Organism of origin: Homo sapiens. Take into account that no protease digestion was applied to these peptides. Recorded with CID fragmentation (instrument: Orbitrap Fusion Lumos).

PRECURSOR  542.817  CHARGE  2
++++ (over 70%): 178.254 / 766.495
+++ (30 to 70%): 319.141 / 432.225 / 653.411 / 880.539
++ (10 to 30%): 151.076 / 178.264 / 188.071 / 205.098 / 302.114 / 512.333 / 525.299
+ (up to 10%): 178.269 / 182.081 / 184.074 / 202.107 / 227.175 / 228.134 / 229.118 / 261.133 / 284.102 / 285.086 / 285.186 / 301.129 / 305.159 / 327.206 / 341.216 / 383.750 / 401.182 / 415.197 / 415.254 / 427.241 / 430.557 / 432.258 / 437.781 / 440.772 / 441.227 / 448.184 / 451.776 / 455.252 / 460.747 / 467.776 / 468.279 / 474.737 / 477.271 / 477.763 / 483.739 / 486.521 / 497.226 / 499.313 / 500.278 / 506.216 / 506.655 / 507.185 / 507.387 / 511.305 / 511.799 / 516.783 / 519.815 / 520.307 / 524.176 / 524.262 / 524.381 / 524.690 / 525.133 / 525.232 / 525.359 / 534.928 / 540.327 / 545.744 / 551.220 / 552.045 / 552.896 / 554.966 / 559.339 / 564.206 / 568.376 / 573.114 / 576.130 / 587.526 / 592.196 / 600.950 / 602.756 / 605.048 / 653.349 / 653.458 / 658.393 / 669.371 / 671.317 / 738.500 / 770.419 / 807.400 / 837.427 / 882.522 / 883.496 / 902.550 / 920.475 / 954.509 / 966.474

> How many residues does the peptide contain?
Residues: 9.

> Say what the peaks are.
205.10 → y1
319.14 → y2
432.23 → y3
658.39 → y5
427.24 → b4
540.33 → b5
653.41 → b6
327.21 → b6^2+
766.50 → b7
383.75 → b7^2+
880.54 → b8
440.77 → b8^2+
301.13 → y2-18
302.11 → y2-17
415.20 → y3-17
432.26 → b8-17^2+
512.33 → a5
738.50 → a7
227.18 → II internal
228.13 → LN internal
341.22 → ILN internal

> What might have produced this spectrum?
1) RAAQIILNW - 98%

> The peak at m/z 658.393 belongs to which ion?
The signal at m/z 658.393 corresponds to y5, namely the last 5 residues (IILNW), charge 1+.

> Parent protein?
Interleukin-1 receptor-associated kinase-like 2 (IRAK2, O43187), residues 85 to 93.